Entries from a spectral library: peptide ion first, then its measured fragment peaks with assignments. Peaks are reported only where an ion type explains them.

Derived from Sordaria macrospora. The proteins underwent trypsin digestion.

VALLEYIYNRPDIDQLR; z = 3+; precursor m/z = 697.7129
157.1338 42 internal-AL-CO
171.1125 561 b_2
175.1189 144 y_1
185.1277 59 internal-AL
199.1800 178 internal-LL-CO
227.1741 113 internal-LL
243.1334 110 internal-LE
249.1585 23 internal-YI-CO
265.1181 26 internal-EY-CO
277.1528 28 internal-YI
284.1966 405 b_3
293.1119 39 internal-EY
298.2123 39 internal-ALL
356.2170 45 internal-LLE
406.1963 52 internal-LEY
416.2604 425 y_3
427.2546 31 internal-ALLE
531.2825 23 y_4
644.3705 253 y_5
839.4241 172 y_7-NH3
847.9268 543 y_13++
856.4490 278 y_7
904.4708 246 y_14++
952.4875 38 y_15-NH3++
961.0186 111 y_15++
996.5215 49 y_16++
1109.5640 50 y_9-NH3
1126.6030 54 y_9
1289.6633 472 y_10
1402.7408 361 y_11
1565.8019 999 y_12
1790.9120 55 y_14-NH3
How sure: 0.99

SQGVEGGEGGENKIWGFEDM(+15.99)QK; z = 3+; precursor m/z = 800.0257
187.0716 45 internal-EG
198.0872 47 b_2-H2O
199.0716 169 b_2-NH3
216.0977 999 b_2
244.0919 50 internal-EN
256.0927 117 b_3-NH3
273.1188 796 b_3
275.1714 50 y_2
344.1928 223 a_4
355.1627 37 b_4-NH3
358.2070 59 y_3-CH4SO
372.1856 145 b_4
422.2073 211 y_3
473.2345 84 a_5
501.2298 43 b_5
537.2313 125 y_4
666.2753 130 y_5
806.3618 297 y_7-CH4SO
813.3417 118 y_6
870.3599 559 y_7
917.4216 77 y_17-CH4SO++
949.4140 52 y_17++
1005.4305 104 y_18-NH3++
1013.9340 46 y_18++
1039.4341 36 y_8-NH3
1056.4426 712 y_8
1091.9813 58 y_20++
1105.5256 119 y_9-CH4SO
1169.5215 285 y_9
How sure: 0.99

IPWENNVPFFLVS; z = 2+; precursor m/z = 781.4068
120.0808 999 immonium F
159.0912 10 immonium W
185.1645 84 internal-LV-CO
187.1078 30 y_2-H2O
205.1183 167 y_2
213.1600 64 internal-LV
217.1334 127 internal-PF-CO
233.1646 56 internal-FL-CO
245.1284 198 internal-PF
261.1594 60 internal-FL
284.1374 16 internal-PW
392.1960 196 internal-PFF
457.2016 18 internal-ENNV
505.2797 99 internal-PFFL
527.2214 35 internal-PWEN
640.3105 14 b_5
737.3279 19 b_6-NH3
740.3348 314 internal-PWENNV
754.3527 165 b_6
825.4215 100 a_7
835.4052 13 b_7-H2O
836.3928 144 b_7-NH3
853.4209 863 b_7
950.4687 128 b_8
1080.5071 57 b_9-NH3
1097.5426 562 b_9
1244.6116 83 b_10
How sure: 0.99